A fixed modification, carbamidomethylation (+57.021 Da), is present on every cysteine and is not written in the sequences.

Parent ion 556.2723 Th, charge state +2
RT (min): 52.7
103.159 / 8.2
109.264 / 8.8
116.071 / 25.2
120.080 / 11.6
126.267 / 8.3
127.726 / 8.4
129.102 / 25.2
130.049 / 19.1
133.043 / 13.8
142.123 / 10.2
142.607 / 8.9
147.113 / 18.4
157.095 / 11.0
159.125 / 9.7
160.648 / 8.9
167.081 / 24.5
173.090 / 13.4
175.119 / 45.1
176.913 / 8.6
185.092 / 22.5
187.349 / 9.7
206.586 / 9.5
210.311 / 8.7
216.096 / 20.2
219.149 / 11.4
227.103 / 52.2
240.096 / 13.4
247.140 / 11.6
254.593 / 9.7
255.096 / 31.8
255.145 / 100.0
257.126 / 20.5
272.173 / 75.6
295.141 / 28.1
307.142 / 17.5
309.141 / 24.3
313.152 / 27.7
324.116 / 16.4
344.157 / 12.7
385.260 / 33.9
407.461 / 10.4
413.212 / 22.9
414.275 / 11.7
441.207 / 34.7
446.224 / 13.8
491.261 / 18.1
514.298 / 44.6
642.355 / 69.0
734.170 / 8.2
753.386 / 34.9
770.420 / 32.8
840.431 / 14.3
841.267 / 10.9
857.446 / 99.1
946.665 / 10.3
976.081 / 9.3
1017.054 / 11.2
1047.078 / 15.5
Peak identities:
255.145  y2-NH3
857.446  y7
272.173  y2
642.355  y5
227.103  a2
175.119  y1
514.298  y4
753.386  y6-NH3
441.207  int(PSQQ)
385.260  y3
770.420  y6
255.096  b2
295.141  int(PSQ-H2O)
313.152  int(PSQ)
167.081  int(PS-H2O)
185.092  int(PS)
257.126  int(QQ)
130.049  a1
324.116  b3-H2O
840.431  y7-NH3
344.157  int(SQQ)
Call: [Acetyl]-DPSQQELPR
Confidence in the match: almost certain, 99%
Modified residues: acetylation on the N-terminus
Intensity explained: 64%
Protein match: Fatty acid synthase (FASN, P49327)
Position in protein: 1172-1180
Observed mass: 1110.530 Da
Order not fixed by the main ion series: D1-P2

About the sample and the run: Taxonomy: Homo sapiens. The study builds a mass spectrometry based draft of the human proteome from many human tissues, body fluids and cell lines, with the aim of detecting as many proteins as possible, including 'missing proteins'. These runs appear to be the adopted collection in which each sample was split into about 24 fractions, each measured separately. Proteins were digested with trypsin. The method of fragmentation was HCD.